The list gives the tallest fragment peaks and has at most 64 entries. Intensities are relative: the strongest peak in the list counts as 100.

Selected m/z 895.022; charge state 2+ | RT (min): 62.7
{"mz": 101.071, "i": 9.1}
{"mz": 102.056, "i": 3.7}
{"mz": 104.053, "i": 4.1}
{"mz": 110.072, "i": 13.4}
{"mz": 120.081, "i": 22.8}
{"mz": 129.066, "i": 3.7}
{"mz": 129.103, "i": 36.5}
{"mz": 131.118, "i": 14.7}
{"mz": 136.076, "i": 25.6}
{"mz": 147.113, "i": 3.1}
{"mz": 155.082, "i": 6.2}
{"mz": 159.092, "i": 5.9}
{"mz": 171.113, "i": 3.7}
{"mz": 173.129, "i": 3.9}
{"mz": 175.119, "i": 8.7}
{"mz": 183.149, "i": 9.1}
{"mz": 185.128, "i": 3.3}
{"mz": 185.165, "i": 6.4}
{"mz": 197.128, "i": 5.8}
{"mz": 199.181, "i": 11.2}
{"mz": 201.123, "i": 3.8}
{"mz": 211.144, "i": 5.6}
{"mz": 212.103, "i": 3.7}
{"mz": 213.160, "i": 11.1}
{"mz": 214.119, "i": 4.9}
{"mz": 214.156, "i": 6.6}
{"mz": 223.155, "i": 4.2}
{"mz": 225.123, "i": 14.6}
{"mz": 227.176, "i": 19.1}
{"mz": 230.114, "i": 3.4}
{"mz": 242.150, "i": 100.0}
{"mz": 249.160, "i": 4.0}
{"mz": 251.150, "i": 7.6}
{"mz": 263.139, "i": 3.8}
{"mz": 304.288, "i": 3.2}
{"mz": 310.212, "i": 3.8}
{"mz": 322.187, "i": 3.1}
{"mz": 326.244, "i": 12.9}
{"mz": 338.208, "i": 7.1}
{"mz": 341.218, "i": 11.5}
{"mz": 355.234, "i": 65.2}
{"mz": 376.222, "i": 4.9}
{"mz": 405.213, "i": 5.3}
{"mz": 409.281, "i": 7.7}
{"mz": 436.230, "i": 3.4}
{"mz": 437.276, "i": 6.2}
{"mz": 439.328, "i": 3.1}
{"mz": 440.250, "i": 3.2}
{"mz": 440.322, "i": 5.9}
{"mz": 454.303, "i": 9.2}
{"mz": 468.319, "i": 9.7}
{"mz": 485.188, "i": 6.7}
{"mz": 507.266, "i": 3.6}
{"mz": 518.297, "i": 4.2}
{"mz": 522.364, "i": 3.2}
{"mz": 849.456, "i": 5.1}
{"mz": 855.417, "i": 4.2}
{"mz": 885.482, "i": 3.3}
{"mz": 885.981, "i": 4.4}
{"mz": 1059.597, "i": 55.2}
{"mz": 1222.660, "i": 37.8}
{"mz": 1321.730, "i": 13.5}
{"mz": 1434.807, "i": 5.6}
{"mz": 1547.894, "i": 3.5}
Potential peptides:
- LQLLVYPITQLANFR | 0.99
Modified residues: none
Formula: C85H137N21O21
Calculated mass: 1788.0298 Da
Explained intensity: 72%
Cleavages seen: 10 of 14
Neutral mass: 1788.029 Da
Peak annotations: 175.119 (y1); 322.187 (y2); 436.230 (y3); 507.266 (y4); 849.456 (y7); 1059.597 (y9); 1222.660 (y10); 1321.730 (y11); 1434.807 (y12); 1547.894 (y13); 242.150 (b2); 355.234 (b3); 468.319 (b4); 225.123 (b2-NH3); 338.208 (b3-NH3); 214.156 (a2); 440.322 (a4); 183.149 (internal-PI-CO); 185.128 (internal-LA); 185.165 (internal-LV-CO); 199.181 (internal-LL-CO); 211.144 (internal-PI); 212.103 (internal-TQ-H2O); 213.160 (internal-LV); 227.176 (internal-LL); 230.114 (internal-TQ); 263.139 (internal-VY); 326.244 (internal-LLV); 376.222 (internal-LVY); 440.250 (internal-PITQ); 454.303 (internal-QLLV); 101.071 (Imm-Q); 120.081 (Imm-F); 136.076 (Imm-Y)

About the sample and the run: Taxon: Macrostomum lignano. Conditions of this sample: strain: DV1. Digested with trypsin. Fragment spectra were generated by HCD and measured on Q Exactive.